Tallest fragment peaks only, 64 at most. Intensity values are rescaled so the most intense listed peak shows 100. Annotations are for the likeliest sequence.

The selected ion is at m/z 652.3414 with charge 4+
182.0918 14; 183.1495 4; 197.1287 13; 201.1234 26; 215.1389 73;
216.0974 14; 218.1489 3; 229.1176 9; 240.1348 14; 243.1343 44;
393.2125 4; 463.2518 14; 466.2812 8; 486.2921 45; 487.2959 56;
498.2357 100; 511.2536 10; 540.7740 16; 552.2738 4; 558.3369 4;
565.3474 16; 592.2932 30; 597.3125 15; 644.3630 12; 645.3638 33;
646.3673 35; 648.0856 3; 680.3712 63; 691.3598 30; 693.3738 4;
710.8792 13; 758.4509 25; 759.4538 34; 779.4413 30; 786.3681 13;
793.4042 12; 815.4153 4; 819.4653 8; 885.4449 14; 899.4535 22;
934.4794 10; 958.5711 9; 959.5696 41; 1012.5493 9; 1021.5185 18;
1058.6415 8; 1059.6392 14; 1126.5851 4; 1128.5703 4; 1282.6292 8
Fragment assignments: 218.1489 = y2 +AK; 463.2518 = y5 +GTS; 592.2932 = y6 +E; 691.3598 = y7 +V; 819.4653 = y8 +K; 934.4794 = y9 +D; 1021.5185 = y10 +S; 511.2536 = y10^2; 1282.6292 = y12 +NF; 693.3738 = y19^3; 201.1234 = y2-NH3; 182.0918 = b2-H2O; 540.7740 = b10-H2O^2; 597.3125 = b11-H2O^2; 710.8792 = b13-H2O^2; 885.4449 = b16-H2O^2; 648.0856 = precursor-NH3^4
Suggested sequence: QAITDGLRENILNFSDKVEGTSAK [0.90]
Modifications: none
Molecular formula: C111H184N32O40
Bonds covered: 9 of 23
Protein match: Hypersensitive-induced response protein 4 (HIR4, Q9FHM7)
Position in protein: 210-233
Species: Arabidopsis thaliana
Residues the ladder does not order: Q1-D5, G6-L12, N13-F14, G20-S22, A23-K24

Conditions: Sample organism: Arabidopsis thaliana. Recorded for this sample: strain: Col-0; material: roots; treatment: naphthyl acetic acid; dose: 5 µM; time: 3 days after treatment (17 days growth); medium: 0.3x Murashige and Skoog, 1% sucrose, liquid; extract: anti-GFP co-immunoprecipitation of crosslinked microsomes. Digestion of the proteins employed trypsin. Spectra from Q Exactive.